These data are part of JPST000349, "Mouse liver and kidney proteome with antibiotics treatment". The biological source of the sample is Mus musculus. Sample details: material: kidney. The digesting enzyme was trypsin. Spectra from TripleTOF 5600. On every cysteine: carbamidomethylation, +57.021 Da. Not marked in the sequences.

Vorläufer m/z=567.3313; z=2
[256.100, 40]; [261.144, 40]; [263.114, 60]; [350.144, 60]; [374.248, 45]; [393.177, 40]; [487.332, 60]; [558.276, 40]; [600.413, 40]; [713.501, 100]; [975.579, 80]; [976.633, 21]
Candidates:
- ASDFLLLLNK - fairly confident
Modifications: none; Precursor error: -1.0 ppm; Share of listed intensity explained: 45%; Backbone bonds with an ion: 4 of 9; Source protein: Protein XRP2 (Rp2, Q9EPK2); Species: Mus musculus; Neutral mass: 1132.648 Da; Order not fixed by the main ion series: A1-S2, D3-F4, L7-K10
Peak labels:
| m/z | ion |
|---|---|
| 487.332 | y4 |
| 600.413 | y5 |
| 713.501 | y6 |
| 975.579 | y8 |